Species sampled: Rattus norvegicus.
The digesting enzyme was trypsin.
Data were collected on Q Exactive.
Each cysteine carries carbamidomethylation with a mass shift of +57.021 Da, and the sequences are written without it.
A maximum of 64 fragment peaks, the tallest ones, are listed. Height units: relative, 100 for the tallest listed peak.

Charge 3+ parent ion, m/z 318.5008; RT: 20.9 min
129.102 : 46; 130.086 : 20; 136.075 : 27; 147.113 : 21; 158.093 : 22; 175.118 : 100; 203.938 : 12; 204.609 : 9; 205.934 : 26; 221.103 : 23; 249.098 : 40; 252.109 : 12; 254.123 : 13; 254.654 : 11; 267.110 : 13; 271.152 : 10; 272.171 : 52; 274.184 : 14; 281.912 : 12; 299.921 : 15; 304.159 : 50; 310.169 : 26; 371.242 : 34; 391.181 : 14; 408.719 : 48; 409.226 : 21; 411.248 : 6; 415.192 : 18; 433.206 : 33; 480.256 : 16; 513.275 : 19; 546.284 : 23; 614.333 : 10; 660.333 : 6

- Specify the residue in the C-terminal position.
  Residue: arginine (R).

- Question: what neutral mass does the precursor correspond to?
  952.481 Da, calculated as (m/z − 1.00728) × 3.

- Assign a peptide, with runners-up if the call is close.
  HNRLEER
P(correct): 99%

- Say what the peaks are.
  y1-NH3 at 158.093 | y1 at 175.118 | b3++ at 204.609 | b2 at 252.109 | int NR at 271.152 | y2 at 304.159 | b3-NH3 at 391.181 | y6++ at 408.719 | y3-H2O at 415.192 | y3 at 433.206 | int NRLE at 513.275 | y4 at 546.284

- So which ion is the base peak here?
  m/z: 175.118 | Ion: y1 | Description: the last residue (R), charge 1+

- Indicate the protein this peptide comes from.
  Eukaryotic translation initiation factor 3 subunit A (Eif3a, Q1JU68), residues 788 to 794.